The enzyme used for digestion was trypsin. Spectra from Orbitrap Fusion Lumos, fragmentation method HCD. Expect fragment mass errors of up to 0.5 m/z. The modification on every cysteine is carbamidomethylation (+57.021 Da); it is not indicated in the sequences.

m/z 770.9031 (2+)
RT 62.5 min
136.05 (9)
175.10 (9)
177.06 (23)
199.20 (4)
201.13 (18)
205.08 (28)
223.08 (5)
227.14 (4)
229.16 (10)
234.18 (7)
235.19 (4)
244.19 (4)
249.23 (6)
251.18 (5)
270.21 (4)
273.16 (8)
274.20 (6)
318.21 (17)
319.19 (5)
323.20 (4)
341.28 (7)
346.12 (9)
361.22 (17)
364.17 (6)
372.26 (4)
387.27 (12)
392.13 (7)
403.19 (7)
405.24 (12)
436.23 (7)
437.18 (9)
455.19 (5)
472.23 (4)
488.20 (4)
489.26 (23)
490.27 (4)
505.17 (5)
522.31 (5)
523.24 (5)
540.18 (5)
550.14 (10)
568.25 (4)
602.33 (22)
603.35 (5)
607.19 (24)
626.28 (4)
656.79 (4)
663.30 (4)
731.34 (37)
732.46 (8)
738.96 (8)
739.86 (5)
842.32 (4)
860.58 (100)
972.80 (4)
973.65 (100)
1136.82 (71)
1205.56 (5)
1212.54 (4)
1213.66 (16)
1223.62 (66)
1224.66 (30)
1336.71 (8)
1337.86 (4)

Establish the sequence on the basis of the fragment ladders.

Precursor (2+) at m/z 770.9031: neutral mass 1539.792 Da.

The y series goes from the C-terminus, and its starting value is water plus a proton (19.018):
y1 175.10: +156.08 = R
y2 274.20: +99.10 = V
y3 361.22: +87.02 = S
y4 489.26: +128.04 = K/Q
y5 602.33: +113.07 = L/I
y6 731.34: +129.01 = E
y7 860.58: +129.24 = E
y8 973.65: +113.07 = L/I
y9 1136.82: +163.17 = Y
y10 1223.62: +86.80 = S
y11 1336.71: +113.09 = L/I
Last y ion to MH+: 204.09 = perhaps F + G, or G + M(+15.99) (order unknown)

Reading the b ions from the N-terminus, with a proton (1.007) as the start:
b2 205.08: +204.07 = perhaps F + G, or G + M(+15.99) (order unknown)
b3 318.21: +113.13 = L/I
b4 405.24: +87.03 = S
b5 568.25: +163.01 = Y

Result: <204.07>LSYLEEL(K/Q)SVR, incomplete where a mass is shown. Any L could be I.

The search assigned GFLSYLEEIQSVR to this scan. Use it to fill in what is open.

204.07 Da is GF, whose residues add up to 204.090.
The peptide's calculated mass is 1539.793 Da.

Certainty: confident, 99%
Ions assigned: 136.05 [Y immonium], 175.10 [y1], 177.06 [a2], 205.08 [b2], 274.20 [y2], 318.21 [b3], 361.22 [y3], 387.27 [b4-H2O], 405.24 [b4], 472.23 [y4-NH3], 489.26 [y4], 490.27 [y4 iso1], 540.18 [a5], 550.14 [b5-H2O], 568.25 [b5], 602.33 [y5], 603.35 [y5 iso1], 663.30 [b6-H2O], 731.34 [y6], 732.46 [y6 iso1], 860.58 [y7], 973.65 [y8], 1136.82 [y9], 1205.56 [y10-H2O], 1223.62 [y10], 1224.66 [y10 iso1], 1336.71 [y11], 1337.86 [y11 iso1]